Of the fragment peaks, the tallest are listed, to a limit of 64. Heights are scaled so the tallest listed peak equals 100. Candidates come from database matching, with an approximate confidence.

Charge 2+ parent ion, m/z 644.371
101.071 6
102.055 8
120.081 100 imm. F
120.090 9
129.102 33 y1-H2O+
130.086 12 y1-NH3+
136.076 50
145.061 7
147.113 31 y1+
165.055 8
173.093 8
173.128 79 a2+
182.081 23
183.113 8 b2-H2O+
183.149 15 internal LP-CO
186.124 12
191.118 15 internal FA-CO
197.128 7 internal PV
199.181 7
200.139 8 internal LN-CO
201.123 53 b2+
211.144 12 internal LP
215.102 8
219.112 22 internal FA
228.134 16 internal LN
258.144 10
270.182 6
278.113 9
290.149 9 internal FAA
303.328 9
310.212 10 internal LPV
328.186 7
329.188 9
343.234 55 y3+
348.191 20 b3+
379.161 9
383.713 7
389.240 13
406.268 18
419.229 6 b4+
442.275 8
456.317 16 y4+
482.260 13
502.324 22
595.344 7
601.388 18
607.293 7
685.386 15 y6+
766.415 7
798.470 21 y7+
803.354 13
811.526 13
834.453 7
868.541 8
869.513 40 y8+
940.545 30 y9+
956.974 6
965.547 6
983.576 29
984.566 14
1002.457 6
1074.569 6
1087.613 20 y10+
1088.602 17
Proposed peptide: SLFAALNDLPVK (99%)
Mods: none | Formula: C60H98N14O17 | Share of listed intensity explained: 59% | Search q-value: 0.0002 | Order not fixed by the main ion series: S1-L2, N7-D8, P10-V11

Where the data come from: Proteolytic enzyme: trypsin. Fragmented by HCD.